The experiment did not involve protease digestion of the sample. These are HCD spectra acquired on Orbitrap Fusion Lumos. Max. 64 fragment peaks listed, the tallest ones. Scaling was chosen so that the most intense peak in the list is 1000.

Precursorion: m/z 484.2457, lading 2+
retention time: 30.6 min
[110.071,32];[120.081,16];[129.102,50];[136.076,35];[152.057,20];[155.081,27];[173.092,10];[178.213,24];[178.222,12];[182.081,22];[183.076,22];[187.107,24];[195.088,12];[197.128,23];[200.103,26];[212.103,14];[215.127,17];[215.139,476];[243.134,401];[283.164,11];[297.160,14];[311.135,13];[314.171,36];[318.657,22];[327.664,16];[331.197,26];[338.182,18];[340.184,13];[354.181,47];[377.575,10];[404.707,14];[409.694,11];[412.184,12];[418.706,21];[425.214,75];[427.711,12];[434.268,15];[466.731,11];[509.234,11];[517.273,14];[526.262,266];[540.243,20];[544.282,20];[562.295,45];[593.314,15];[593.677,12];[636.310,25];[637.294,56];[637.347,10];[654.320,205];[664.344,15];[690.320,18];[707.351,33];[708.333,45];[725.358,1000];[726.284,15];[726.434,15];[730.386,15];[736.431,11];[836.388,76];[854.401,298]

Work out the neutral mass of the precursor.
Subtract 1.00728 from the m/z and multiply the result by 2: 966.477 Da.

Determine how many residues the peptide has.
Residue count: 8.

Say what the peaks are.
imm(Y) = 136.076, y(1) = 182.081, internal-AQ = 200.103, a(2) = 215.139, b(2) = 243.134, b(3) = 314.171, y(5)-H2O(2+) = 318.657, y(5)(2+) = 327.664, y(2) = 338.182, y(6)-H2O(2+) = 354.181, y(3) = 425.214, y(4)-NH3 = 509.234, y(4) = 526.262, y(5)-H2O = 636.310, y(5)-NH3 = 637.294, y(5) = 654.320, y(6)-H2O = 707.351, y(6)-NH3 = 708.333, y(6) = 725.358, y(7)-H2O = 836.388, y(7) = 854.401

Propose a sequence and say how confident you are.
1. LEAQTSRY (confidence 0.99)